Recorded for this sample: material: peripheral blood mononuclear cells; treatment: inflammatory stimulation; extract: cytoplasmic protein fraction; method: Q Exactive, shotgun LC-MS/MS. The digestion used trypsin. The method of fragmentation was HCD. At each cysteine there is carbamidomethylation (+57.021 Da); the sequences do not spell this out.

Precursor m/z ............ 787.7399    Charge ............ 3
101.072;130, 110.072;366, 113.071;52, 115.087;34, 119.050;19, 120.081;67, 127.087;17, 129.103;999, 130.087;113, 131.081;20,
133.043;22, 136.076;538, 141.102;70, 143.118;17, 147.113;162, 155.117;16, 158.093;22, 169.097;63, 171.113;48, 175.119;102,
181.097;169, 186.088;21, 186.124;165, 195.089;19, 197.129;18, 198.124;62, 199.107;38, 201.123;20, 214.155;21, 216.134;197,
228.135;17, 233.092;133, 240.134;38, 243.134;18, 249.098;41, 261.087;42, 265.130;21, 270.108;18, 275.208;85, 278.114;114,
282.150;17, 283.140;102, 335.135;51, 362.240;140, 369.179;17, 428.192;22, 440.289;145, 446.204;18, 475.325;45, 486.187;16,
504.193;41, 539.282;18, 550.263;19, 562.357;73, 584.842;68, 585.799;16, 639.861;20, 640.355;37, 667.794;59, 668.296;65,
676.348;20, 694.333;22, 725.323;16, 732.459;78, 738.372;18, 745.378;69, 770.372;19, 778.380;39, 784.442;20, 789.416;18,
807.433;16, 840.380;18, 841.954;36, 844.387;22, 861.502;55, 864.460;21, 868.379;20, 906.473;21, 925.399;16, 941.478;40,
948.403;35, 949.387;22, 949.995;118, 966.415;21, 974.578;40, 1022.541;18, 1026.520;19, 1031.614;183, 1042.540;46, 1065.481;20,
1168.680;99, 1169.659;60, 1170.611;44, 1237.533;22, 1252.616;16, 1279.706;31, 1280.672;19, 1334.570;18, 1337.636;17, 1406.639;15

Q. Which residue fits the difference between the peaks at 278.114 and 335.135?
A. For a gap of 57.021, the match is glycine (G), with residue mass 57.021.

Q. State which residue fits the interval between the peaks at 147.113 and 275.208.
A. With a residue mass of 128.095, lysine (K) matches the gap of 128.095.

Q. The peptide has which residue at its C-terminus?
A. K, that is, lysine.

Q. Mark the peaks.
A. 147.113 -> y1 +K; 275.208 -> y2 +K; 362.240 -> y3 +S; 475.325 -> y4 +I; 562.357 -> y5 +S; 732.459 -> y7 +GL; 861.502 -> y8 +E; 974.578 -> y9 +L; 1031.614 -> y10 +G; 1168.680 -> y11 +H; 584.842 -> y11++; 784.442 -> y15++; 841.954 -> y16++ +D; 906.473 -> y17++ +E; 949.995 -> y18++ +S; 1042.540 -> y20++ +GK; 278.114 -> b2 +YN; 335.135 -> b3 +G; 550.263 -> b5 +KS; 966.415 -> b9; 1065.481 -> b10 +V; 129.103 -> y1-H2O; 130.087 -> y1-NH3; 1279.706 -> y12-NH3; 639.861 -> y12-H2O++; 640.355 -> y12-NH3++; 941.478 -> y18-NH3++; 261.087 -> b2-NH3; 446.204 -> b4-NH3; 948.403 -> b9-H2O; 949.387 -> b9-NH3; 143.118 -> int. AV-CO; 171.113 -> int. AV; 186.124 -> int. GK; 195.089 -> int. HG; 198.124 -> int. KS-H2O; 201.123 -> int. LS; 216.134 -> int. KS; 228.135 -> int. VQ; 243.134 -> int. LE; 101.072 -> immonium Q; 110.072 -> immonium H; 136.076 -> immonium Y

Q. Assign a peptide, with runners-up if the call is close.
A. YNGKSEDTAVQHGLEGLSISKK [99%]

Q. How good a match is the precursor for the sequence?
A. Calculated m/z 787.7397 implies an error of +0.3 ppm.

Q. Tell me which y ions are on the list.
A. y1, y2, y3, y4, y5, y7, y8, y9, y10, y11, y15, y16, y17, y18 and y20.

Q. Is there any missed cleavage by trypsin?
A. Yes; the enzyme missed 2, after K4 and K21.